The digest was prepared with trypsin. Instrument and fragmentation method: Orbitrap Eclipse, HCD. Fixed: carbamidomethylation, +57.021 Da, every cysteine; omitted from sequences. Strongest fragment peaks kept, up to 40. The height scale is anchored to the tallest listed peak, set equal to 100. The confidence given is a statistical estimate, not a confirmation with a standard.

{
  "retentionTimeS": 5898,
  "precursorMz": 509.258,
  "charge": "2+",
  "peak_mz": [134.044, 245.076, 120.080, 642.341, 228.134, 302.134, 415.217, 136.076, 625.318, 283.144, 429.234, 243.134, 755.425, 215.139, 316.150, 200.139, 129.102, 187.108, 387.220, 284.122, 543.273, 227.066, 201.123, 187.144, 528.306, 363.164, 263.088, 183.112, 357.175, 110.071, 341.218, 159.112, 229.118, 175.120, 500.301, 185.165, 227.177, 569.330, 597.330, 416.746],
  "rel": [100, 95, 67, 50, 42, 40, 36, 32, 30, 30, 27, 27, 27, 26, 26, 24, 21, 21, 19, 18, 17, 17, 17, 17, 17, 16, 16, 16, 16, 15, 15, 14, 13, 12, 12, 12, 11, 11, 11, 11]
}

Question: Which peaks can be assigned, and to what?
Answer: 134.044 is y1 | 263.088 is y2 | 187.108 is b2 | 302.134 is b3 | 415.217 is b4 | 528.306 is b5 | 642.341 is b6 | 755.425 is b7 | 245.076 is y2-H2O | 284.122 is b3-H2O | 625.318 is b6-NH3 | 159.112 is a2 | 387.220 is a4 | 200.139 is int(LN-CO) | 201.123 is int(DL-CO) | 215.139 is int(LE-CO) | 227.177 is int(LL) | 228.134 is int(LN) | 229.118 is int(DL) | 243.134 is int(LE) | 316.150 is int(SDL) | 341.218 is int(LLN) | 357.175 is int(NLE) | 429.234 is int(SDLL)

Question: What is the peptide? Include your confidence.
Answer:
* VSDLLNLED [0.99]

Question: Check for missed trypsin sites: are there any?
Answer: Missed sites: 0.